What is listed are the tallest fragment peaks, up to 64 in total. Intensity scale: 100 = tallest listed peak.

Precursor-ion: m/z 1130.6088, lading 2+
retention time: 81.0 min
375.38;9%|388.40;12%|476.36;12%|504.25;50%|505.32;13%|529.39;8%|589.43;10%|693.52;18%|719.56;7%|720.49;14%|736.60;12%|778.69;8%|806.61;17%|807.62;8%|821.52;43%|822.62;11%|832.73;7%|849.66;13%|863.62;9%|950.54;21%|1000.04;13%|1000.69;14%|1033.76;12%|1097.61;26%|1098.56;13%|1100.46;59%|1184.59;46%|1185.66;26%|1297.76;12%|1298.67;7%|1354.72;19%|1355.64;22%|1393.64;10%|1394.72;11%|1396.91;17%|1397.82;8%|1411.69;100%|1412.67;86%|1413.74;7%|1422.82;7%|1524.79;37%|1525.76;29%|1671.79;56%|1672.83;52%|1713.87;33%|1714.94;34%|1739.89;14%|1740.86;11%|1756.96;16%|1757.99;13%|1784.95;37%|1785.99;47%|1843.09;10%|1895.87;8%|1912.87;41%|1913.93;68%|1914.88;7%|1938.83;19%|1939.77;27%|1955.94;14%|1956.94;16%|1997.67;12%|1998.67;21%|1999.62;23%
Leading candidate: (+304.21)-GGGASSGSK(+304.21)DLIFQDGR (0.99)
Calculated monoisotopic mass: 2259.2069 Da
Explained intensity: 19%
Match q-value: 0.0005
Precursor neutral mass: 2259.203 Da
Annotated peaks:
476.36	b3
529.39	b4-H2O
1297.76	b9
1298.67	b9 M+1
1394.72	b10-H2O
1713.87	y13
1714.94	y13 M+1
1784.95	y14
1785.99	b13
1913.93	b14
1914.88	b14 M+1

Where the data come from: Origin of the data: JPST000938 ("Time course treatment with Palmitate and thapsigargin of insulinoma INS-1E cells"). Taxon: Rattus rattus. Experimental condition: material: INS-1E insulinoma cells; strain: INS-1E. Digest: trypsin. Instrument = LTQ Orbitrap Velos; fragmentation = CID. MS2 resolution: low (0.5 m/z tolerance).